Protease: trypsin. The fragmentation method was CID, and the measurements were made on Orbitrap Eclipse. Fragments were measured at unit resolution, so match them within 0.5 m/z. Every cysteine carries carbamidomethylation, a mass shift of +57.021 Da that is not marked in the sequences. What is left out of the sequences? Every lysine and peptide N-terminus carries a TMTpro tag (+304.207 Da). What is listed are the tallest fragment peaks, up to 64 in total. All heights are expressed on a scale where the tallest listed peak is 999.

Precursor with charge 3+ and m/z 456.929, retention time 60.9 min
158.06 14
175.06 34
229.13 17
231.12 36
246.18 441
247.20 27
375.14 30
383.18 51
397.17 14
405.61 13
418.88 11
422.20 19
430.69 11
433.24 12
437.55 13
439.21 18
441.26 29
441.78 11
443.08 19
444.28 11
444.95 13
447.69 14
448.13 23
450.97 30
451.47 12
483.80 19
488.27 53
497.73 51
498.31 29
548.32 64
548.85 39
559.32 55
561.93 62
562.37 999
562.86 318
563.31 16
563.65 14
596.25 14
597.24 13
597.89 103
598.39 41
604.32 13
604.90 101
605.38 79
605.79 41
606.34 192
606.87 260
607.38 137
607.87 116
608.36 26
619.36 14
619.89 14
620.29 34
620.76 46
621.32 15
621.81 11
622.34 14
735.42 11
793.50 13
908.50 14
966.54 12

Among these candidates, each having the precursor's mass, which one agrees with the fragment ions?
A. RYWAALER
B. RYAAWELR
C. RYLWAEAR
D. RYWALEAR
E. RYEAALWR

Option D.

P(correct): 0.99
Marked peaks:
mz,ion
175.06,y1
246.18,y2
375.14,y3
488.27,y4
559.32,y5
231.12,b1 2+
441.26,b4 2+
497.73,b5 2+
562.37,b6 2+
597.89,b7 2+
606.34,b2-H2O
450.97,p-H2O 3+